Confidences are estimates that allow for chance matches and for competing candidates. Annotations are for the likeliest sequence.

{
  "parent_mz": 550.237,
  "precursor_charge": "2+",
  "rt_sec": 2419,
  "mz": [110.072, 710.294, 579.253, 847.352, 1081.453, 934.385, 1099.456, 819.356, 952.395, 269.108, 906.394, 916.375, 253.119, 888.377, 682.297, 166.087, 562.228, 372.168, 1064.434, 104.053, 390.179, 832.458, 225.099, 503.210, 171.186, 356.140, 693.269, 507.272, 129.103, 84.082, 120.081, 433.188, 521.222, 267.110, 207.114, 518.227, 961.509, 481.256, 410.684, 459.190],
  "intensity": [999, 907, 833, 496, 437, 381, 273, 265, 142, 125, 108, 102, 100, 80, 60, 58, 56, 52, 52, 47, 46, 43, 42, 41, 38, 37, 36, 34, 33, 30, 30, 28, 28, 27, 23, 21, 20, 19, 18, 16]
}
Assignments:
166.087	y1 +F
253.119	y2 +S
390.179	y3 +H
521.222	y4 +M
693.269	y6 +GD
579.253	b5
710.294	b6 +M
847.352	b7 +H
934.385	b8 +S
372.168	y3-H2O
503.210	y4-H2O
562.228	b5-NH3
916.375	b8-H2O
682.297	a6
819.356	a7
906.394	a8
225.099	internal HS
269.108	internal MH
356.140	internal MHS
104.053	imm. M
110.072	imm. H
120.081	imm. F
Proposed sequence: RSYGDMHSF
ID confidence: 99%
Also possible: nothing close
PTMs: none
Elemental formula: C47H66N14O15S
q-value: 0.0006
Protein match: Tribbles homolog 2 (TRIB2, Q92519)

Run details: Origin (species): Homo sapiens. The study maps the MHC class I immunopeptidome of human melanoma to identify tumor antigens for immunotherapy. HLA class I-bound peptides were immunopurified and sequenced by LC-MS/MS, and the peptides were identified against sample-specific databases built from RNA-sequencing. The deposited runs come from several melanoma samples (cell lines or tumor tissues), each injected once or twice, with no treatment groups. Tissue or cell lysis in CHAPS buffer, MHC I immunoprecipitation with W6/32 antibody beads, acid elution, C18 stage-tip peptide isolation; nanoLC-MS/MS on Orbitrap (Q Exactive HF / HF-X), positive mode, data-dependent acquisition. Conditions of this sample: extract: MHC class I immunoprecipitated peptides. Keep in mind that nobody digested this sample with a protease before measuring it.